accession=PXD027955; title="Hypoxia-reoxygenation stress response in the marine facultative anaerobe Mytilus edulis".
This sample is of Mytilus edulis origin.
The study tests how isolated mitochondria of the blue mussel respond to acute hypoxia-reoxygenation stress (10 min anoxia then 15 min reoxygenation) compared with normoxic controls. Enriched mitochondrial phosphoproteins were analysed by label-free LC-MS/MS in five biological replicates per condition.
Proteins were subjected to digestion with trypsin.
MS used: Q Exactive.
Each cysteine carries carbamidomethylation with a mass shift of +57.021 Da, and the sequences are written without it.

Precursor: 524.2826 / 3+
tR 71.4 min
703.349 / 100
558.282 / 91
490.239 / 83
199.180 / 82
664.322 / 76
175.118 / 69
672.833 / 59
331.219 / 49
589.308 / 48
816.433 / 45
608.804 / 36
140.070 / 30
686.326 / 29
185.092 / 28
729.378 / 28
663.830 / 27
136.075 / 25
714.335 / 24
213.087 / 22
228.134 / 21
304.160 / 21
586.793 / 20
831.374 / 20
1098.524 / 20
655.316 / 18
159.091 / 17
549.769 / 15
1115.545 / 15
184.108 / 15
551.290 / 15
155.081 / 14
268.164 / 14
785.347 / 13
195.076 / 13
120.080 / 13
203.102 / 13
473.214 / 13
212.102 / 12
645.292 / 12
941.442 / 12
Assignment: IIQTPGLWESDRR
Match probability: 0.99
Modifications: none; Formula: C69H111N21O21; Explained intensity: 50%; Backbone bonds with an ion: 6 of 12; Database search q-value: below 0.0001; From protein: small monomeric GTPase (MEDL_8410, A0A8S3QD62); Residues: 169-181; Measured neutral mass: 1569.826 Da; Order taken from the database: P5-D11
Labelled peaks: y1 at 175.118, y2 at 331.219, y9 at 1115.545, y9++ at 558.282, y10++ at 608.804, y11++ at 672.833, y12++ at 729.378, y5-NH3 at 645.292, y6-NH3 at 831.374, y9-NH3 at 1098.524, y9-NH3++ at 549.769, y11-H2O++ at 663.830, y11-NH3++ at 664.322, a2 at 199.180, int(PG) at 155.081, int(PGL) at 268.164, imm(W) at 159.091